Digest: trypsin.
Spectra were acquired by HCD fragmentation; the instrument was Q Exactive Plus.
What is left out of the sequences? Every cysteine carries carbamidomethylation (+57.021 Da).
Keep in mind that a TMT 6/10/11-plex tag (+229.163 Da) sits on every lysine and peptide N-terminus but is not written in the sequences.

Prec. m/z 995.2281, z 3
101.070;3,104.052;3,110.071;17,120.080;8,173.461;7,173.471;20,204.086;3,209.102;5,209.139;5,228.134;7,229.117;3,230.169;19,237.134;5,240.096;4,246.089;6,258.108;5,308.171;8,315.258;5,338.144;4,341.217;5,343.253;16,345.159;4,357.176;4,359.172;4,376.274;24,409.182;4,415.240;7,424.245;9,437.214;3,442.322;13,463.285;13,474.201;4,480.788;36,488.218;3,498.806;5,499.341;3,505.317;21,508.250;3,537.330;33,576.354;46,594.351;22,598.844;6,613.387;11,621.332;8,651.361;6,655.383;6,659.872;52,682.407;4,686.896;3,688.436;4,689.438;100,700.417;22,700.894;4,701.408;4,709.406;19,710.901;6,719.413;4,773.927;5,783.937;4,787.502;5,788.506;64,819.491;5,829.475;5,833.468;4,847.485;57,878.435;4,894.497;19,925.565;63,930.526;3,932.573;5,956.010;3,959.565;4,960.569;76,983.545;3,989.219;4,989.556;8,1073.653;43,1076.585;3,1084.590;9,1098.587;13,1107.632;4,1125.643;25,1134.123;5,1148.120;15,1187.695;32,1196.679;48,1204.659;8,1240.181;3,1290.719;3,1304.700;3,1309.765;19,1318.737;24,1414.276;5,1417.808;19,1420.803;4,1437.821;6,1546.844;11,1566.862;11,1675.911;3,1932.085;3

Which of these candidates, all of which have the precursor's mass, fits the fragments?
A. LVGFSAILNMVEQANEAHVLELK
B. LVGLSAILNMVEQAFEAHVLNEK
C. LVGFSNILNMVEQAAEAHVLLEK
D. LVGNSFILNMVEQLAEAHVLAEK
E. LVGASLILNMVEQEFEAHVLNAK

D

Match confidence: high
Fragment ions: immonium Q = 101.070, immonium M = 104.052, immonium H = 110.071, immonium F = 120.080, int(AH) = 209.102, int(HV-CO) = 209.139, int(LN) = 228.134, int(VE) = 229.117, intact tag = 230.169, int(HV) = 237.134, int(EQ-H2O) = 240.096, int(NM) = 246.089, int(EQ) = 258.108, int(AHV) = 308.171, a1 = 315.258, int(EAH) = 338.144, int(ILN) = 341.217, b1 = 343.253, int(NMV) = 345.159, int(VEQ) = 357.176, int(LNM) = 359.172, y1 = 376.274, int(AEAH) = 409.182, int(EAHV) = 437.214, b2 = 442.322, y6^2 = 463.285, int(NMVE) = 474.201, int(MVEQ) = 488.218, y7^2 = 498.806, b3 = 499.341, y2 = 505.317, y3 = 576.354, y9^2 = 598.844, b4 = 613.387, y10^2 = 655.383, b5-H2O = 682.407, y4 = 689.438, b5 = 700.417, y11-NH3^2 = 710.901, y11^2 = 719.413, y12^2 = 783.937, y5 = 788.506, a6 = 819.491, b6-H2O = 829.475, y13^2 = 833.468, b6 = 847.485, y6 = 925.565, a7 = 932.573, y15^2 = 956.010, b7 = 960.569, precursor-H2O^3 = 989.219, precursor-NH3^3 = 989.556, b8 = 1073.653, b18^2 = 1098.587, y8-H2O = 1107.632, y8 = 1125.643, y18-NH3^2 = 1134.123, b19^2 = 1148.120, b9 = 1187.695, y9 = 1196.679, b20^2 = 1204.659, b21^2 = 1240.181, b22^2 = 1304.700, y10 = 1309.765, b10 = 1318.737, b11 = 1417.808, y11-NH3 = 1420.803, y11 = 1437.821, b12 = 1546.844, y12 = 1566.862